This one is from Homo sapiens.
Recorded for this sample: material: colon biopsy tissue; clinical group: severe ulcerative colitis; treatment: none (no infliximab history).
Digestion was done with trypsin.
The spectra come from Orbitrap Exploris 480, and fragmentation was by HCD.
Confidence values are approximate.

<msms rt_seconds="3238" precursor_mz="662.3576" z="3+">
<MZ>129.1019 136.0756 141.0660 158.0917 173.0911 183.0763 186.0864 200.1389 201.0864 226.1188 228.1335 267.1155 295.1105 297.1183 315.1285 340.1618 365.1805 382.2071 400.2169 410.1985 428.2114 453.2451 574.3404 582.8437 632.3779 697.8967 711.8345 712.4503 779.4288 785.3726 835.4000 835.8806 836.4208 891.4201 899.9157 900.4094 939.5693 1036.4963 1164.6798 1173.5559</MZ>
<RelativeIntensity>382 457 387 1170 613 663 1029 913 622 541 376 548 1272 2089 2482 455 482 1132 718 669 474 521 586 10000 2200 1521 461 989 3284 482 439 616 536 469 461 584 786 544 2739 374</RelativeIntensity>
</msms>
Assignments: 712.4503 -> y6 | 939.5693 -> y8 +NI | 1164.6798 -> y10 +PQ | 582.8437 -> y10++ | 632.3779 -> y11++ +V | 697.8967 -> y12++ +M | 779.4288 -> y13++ +Y | 201.0864 -> b2 +EA | 315.1285 -> b3 +N | 428.2114 -> b4 +I | 158.0917 -> y1-NH3 | 183.0763 -> b2-H2O | 297.1183 -> b3-H2O | 410.1985 -> b4-H2O | 173.0911 -> a2 | 400.2169 -> a4 | 186.0864 -> int(AN) | 200.1389 -> int(NI-CO) | 226.1188 -> int(PQ) | 228.1335 -> int(NI) | 267.1155 -> int(YM-CO) | 295.1105 -> int(YM) | 340.1618 -> int(PQN) | 453.2451 -> int(PQNI) | 136.0756 -> immonium Y
Suggested sequence: EANIYMVPQNIKPALQR
Probability correct: 0.99
Modified residues: none; Molecular formula: C88H145N25O25S; Calculated monoisotopic mass: 1984.0564 Da; Precursor mass error: -2.7 ppm; Share of listed intensity explained: 82%; Backbone bonds with an ion: 8 of 16; Organism: Homo sapiens; Residues the ladder does not order: E1-A2, P8-Q9, N10-I11, K12-R17